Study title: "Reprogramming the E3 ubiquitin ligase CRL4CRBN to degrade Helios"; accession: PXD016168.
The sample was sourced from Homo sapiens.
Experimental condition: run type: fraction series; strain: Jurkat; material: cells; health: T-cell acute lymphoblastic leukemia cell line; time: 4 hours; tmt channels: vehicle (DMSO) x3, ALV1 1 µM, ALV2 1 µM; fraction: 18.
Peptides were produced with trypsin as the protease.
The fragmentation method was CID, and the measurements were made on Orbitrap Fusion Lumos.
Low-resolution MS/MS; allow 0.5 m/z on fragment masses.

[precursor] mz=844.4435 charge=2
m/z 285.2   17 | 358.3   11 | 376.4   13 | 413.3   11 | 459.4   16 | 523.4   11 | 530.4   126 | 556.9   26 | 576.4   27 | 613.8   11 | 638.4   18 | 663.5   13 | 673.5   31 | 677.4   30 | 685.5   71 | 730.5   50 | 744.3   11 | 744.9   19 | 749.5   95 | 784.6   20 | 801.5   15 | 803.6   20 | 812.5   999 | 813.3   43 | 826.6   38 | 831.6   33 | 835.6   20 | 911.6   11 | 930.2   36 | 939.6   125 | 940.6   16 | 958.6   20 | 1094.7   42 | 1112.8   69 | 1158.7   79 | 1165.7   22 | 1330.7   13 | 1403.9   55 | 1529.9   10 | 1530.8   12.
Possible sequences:
  [TMT6plex]-QGDFYVPEM[Oxidation]K[TMT6plex] | 0.99
Molecular formula: C71[13C]8H120N14[15N]2O22S
Mass error: +1.9 ppm
Intensity explained: 68%
Backbone bonds with an ion: 5 of 9
Protein's organism: Homo sapiens
Interpreted peaks:
ion	m/z
y1	376.4
y2	523.4
b3	530.4
b4	677.4
y4	749.5
a5	812.5
y5-17	831.6
precursor-18^2+	835.6
b6	939.6
b6 isotope	940.6
y7	1158.7
b8	1165.7